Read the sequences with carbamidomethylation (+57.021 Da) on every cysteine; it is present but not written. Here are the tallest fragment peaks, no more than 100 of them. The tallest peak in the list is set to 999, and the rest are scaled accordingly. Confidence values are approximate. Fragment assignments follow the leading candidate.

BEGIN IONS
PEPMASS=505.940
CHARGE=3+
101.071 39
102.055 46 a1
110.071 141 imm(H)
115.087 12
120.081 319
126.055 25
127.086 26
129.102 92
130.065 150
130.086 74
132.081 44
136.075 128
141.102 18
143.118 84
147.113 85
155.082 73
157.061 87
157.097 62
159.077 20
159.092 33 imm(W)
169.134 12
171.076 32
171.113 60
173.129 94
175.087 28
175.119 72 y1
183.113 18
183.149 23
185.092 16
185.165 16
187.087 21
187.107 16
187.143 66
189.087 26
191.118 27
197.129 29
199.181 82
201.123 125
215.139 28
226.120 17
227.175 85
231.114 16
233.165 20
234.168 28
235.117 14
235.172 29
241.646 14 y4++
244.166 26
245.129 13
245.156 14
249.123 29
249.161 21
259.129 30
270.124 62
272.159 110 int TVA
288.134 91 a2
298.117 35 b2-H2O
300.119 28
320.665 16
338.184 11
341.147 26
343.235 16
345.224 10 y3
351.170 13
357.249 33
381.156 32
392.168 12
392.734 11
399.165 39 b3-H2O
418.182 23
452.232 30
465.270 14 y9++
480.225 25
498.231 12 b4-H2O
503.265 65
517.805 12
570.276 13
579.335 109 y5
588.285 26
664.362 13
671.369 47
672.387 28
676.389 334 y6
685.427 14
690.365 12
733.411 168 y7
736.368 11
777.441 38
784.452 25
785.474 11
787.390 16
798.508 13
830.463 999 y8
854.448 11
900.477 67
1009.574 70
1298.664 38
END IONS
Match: EWTVAVPGPPHGLR
Confidence: firm, 99%
Also possible: -
Elemental formula: C70H106N20O18
From protein: Myomesin 1A (skelemin) (myom1a, A0A8M1NUG4)
Location: 817-830
Protein's organism: Danio rerio
Measured neutral mass: 1514.798 Da
Stretches of unproven order: E1-A5, G12-L13

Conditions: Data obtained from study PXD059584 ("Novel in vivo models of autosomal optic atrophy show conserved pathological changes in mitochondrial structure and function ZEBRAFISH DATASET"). Taxonomy: Danio rerio. Sample details: material: larval heads. Proteolysis: trypsin. Spectrometer: Q Exactive. Multiply charged fragments may be listed at their singly charged m/z, since the data were charge-deconvoluted.